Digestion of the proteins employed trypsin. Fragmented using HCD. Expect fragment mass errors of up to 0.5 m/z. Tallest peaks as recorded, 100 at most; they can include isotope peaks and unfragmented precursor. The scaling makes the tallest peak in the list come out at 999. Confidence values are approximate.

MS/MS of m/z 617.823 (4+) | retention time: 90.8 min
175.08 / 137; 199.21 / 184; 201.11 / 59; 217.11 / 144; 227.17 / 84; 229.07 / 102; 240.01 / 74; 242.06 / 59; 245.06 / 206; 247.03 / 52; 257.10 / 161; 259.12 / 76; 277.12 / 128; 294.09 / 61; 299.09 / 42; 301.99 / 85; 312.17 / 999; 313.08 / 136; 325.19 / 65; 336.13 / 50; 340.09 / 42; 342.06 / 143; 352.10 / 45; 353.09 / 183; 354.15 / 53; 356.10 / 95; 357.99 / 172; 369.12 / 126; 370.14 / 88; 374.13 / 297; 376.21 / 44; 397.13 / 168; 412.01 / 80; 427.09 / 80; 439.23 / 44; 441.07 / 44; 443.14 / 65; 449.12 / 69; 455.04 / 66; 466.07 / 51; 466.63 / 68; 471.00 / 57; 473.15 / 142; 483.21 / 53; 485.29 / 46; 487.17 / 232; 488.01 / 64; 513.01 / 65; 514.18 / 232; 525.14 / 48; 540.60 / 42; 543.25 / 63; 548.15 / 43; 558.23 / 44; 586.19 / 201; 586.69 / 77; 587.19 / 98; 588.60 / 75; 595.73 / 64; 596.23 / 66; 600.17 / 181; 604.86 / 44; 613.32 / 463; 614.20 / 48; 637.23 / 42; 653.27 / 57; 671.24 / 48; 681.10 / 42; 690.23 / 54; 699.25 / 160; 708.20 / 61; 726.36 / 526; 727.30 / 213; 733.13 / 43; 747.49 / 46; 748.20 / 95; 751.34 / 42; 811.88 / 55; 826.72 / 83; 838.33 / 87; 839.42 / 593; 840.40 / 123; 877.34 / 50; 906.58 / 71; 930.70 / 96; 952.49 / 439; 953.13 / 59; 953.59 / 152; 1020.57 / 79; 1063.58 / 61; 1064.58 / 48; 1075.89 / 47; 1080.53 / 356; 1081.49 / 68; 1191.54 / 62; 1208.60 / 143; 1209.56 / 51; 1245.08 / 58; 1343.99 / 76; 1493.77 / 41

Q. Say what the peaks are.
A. y_2 312.17, y_7 839.42, y_6 726.36, y_5 613.32, y_8 952.49, y_9 1080.53, y_4 514.18, y_6 isotope 727.30, a_2 199.21, b_5 600.17, b_6 699.25, y_10 1208.60, b_3 342.06, y_1 175.08, y_7 isotope 840.40, y_19^3+ 748.20, b_2 227.17, y_3 427.09, y_9 isotope 1081.49, a_4 443.14, y_10-NH3 1191.54, y_2-H2O 294.09, y_14^2+ 811.88, y_10 isotope 1209.56, y_5 isotope 614.20, y_13^2+ 747.49, y_10^2+ 604.86, y_13 1493.77

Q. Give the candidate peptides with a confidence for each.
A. ILDEEVFEGDIQQLLLVSDHR (0.99)

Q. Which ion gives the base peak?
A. It is y_2 at m/z 312.17: the last 2 residues (HR), charge 1+.

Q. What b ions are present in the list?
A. b2, b3, b5 and b6.

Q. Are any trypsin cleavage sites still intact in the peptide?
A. No site was missed.

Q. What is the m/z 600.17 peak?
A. That's b_5 at m/z 600.17, in other words the first 5 residues (ILDEE), charge 1+.